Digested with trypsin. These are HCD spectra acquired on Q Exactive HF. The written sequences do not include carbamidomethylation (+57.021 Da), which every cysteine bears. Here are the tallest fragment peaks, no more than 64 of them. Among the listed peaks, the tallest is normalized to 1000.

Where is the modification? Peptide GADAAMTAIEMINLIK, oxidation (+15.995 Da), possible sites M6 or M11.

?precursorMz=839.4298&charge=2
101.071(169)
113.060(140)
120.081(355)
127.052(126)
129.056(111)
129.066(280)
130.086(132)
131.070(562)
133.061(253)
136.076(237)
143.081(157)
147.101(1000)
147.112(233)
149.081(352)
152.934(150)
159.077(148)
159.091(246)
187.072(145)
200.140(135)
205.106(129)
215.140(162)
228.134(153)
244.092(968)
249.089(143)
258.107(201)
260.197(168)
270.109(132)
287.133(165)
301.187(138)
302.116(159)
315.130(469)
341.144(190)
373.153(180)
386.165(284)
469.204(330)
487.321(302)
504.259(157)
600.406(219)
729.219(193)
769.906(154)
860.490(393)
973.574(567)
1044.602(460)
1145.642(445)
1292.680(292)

M6 is the modified position, so the peptide reads GADAAM[Oxidation]TAIEMINLIK. M6 accounts for y8 at 973.574, y9 at 1044.602 and y10 at 1145.642, which M11 cannot do.

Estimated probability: 0.99
Marked peaks:
m/z 101.071: a2
m/z 129.066: b2
m/z 130.086: y1-NH3
m/z 143.081: AA internal
m/z 147.112: y1
m/z 159.077: AD-CO internal
m/z 187.072: AD internal
m/z 200.140: IN-CO internal
m/z 228.134: IN internal
m/z 244.092: b3
m/z 249.089: M[Oxidation]T internal
m/z 258.107: ADA internal
m/z 260.197: y2
m/z 287.133: a4
m/z 315.130: b4
m/z 386.165: b5
m/z 469.204: b6-CH4SO
m/z 487.321: y4
m/z 600.406: y5
m/z 860.490: y7
m/z 973.574: y8
m/z 1044.602: y9
m/z 1145.642: y10
m/z 1292.680: y11